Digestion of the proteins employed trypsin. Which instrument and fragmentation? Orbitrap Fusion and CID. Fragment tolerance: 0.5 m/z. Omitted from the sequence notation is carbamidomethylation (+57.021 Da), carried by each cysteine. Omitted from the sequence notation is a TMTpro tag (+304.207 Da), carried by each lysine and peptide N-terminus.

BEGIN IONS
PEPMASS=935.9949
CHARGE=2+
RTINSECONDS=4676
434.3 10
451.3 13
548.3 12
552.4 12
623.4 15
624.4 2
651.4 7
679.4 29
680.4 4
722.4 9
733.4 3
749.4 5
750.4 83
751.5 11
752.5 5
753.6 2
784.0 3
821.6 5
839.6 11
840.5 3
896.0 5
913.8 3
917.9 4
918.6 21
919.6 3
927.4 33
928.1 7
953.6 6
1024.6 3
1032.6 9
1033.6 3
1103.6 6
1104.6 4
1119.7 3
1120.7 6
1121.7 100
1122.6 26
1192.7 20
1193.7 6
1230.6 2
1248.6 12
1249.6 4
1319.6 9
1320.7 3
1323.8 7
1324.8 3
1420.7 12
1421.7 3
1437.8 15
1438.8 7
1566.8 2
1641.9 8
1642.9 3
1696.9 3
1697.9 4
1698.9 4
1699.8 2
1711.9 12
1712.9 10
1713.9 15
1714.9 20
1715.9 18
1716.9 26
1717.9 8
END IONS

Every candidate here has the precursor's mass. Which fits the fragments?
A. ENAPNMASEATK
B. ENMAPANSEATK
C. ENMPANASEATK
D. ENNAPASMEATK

ENMAPANSEATK (B).

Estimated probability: 0.99
What each peak is: 451.3 is y1; 552.4 is y2; 623.4 is y3; 752.5 is y4; 839.6 is y5; 953.6 is y6; 1024.6 is y7; 1121.7 is y8; 1192.7 is y9; 1323.8 is y10; 1437.8 is y11; 434.3 is b1; 548.3 is b2; 679.4 is b3; 750.4 is b4; 918.6 is b6; 1032.6 is b7; 1119.7 is b8; 1248.6 is b9; 1319.6 is b10; 1420.7 is b11; 821.6 is y5-H2O; 1103.6 is y8-H2O; 733.4 is b4-NH3; 1230.6 is b9-H2O; 651.4 is a3; 722.4 is a4; 927.4 is parent-H2O++; 624.4 is y3 isotope; 680.4 is b3 isotope; 751.5 is b4 isotope; 753.6 is y4 isotope; 840.5 is y5 isotope; 919.6 is b6 isotope; 1033.6 is b7 isotope; 1122.6 is y8 isotope; 1193.7 is y9 isotope; 1249.6 is b9 isotope; 1320.7 is b10 isotope; 1324.8 is y10 isotope; 1421.7 is b11 isotope; 1438.8 is y11 isotope